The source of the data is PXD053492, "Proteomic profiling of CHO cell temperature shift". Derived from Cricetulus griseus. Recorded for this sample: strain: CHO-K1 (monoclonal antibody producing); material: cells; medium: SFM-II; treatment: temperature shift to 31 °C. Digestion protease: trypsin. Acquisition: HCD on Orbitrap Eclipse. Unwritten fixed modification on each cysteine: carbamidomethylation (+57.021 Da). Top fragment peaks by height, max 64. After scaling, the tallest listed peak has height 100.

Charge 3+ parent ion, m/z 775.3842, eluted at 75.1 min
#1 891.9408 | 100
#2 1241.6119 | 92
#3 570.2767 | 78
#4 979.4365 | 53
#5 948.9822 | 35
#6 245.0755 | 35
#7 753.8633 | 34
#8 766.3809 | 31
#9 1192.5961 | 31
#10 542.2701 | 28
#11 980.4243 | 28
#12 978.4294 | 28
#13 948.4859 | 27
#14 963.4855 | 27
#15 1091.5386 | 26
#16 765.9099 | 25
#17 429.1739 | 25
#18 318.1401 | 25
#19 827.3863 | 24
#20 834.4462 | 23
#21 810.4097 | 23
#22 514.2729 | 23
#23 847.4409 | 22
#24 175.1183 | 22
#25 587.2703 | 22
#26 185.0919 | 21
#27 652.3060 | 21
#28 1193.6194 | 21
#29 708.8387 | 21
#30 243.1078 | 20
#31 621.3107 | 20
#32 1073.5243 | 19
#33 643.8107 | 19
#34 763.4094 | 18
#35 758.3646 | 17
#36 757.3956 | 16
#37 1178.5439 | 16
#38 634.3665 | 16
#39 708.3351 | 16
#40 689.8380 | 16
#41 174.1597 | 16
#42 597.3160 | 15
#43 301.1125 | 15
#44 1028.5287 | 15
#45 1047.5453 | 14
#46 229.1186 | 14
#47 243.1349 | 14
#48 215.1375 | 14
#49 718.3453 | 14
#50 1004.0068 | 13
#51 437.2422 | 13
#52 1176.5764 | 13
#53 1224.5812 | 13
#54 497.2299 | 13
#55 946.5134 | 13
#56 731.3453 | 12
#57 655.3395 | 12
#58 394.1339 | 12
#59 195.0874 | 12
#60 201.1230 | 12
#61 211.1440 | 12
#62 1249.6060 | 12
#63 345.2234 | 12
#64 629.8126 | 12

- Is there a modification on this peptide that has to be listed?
  No, nothing to report.

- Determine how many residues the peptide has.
  Peptide length = 21 residues.

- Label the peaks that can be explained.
  y7 827.3863, y9 +FV 1073.5243, y11 +PA 1241.6119, y11++ 621.3107, y12++ +H 689.8380, y13++ +G 718.3453, y14++ +A 753.8633, y15++ +I 810.4097, y16++ +Y 891.9408, y17++ +I 948.4859, b3 +ADN 301.1125, b4 +Q 429.1739, b10++ 542.2701, y11-NH3 1224.5812, y18-NH3++ 1004.0068, y17++ M+1 948.9822

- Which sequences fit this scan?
  ADNQIYIAGHPAFVNYSTSQK
How sure: good, 90%

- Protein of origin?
  Ras and Rab interactor-like protein (I79_010758, G3HJB6), residues 413 to 433; it is shared, with other genes numbering 2.